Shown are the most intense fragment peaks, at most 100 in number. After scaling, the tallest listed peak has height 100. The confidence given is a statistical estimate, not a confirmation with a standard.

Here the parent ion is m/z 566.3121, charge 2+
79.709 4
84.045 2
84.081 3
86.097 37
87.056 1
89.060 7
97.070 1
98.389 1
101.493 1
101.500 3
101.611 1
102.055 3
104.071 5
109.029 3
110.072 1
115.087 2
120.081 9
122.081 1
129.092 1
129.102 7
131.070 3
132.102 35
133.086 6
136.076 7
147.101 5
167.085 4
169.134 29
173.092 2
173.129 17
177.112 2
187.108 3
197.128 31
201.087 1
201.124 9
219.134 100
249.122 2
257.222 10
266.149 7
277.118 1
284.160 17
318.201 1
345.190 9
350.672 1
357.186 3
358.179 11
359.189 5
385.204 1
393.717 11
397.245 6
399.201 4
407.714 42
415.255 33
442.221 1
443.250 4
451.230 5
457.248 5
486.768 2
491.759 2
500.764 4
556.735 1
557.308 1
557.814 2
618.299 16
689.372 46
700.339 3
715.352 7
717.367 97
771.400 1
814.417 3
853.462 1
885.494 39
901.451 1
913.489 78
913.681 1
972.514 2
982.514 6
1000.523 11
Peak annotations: y1 +L 132.102; y2 +S 219.134; y3 +V 318.201; y4 +P 415.255; b2 +AE 201.087; b3 +R 357.186; b5 +FN 618.299; b6 +V 717.367; b6^2 359.189; b7 +P 814.417; b7^2 407.714; b8 +V 913.489; b8^2 457.248; b9 +S 1000.523; b9^2 500.764; y2-H2O 201.124; y4-H2O 397.245; b6-NH3 700.339; b6-NH3^2 350.672; b7-NH3^2 399.201; b9-H2O 982.514; b9-H2O^2 491.759; a2 173.092; a6 689.372; a8 885.494; precursor-H2O^2 557.308; internal VP-CO 169.134; internal VS 187.108; internal VP 197.128; internal PVS-H2O 266.149; internal PVS 284.160; immonium E-H2O 84.045; immonium L/I 86.097; immonium N 87.056; immonium E 102.055; immonium F 120.081
Candidate sequences:
  AERFNVPVSL: confident, 99%
PTMs: none
Formula: C51H82N14O15
Theoretical neutral mass: 1130.6084 Da
Precursor error: +1.1 ppm
Matched intensity: 81%
Bonds covered: 7 of 9
Observed mass: 1130.610 Da

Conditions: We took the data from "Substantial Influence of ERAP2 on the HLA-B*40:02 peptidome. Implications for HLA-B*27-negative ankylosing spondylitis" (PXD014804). Source species: Homo sapiens. Sample conditions: strain: HMy2.C1R transfected with HLA-B*40:02; material: B lymphoblastoid cells; extract: HLA class I-bound peptides (W6/32 immunoaffinity, acid elution). There was no protease digestion in this experiment. Instrument = Q Exactive; fragmentation = HCD.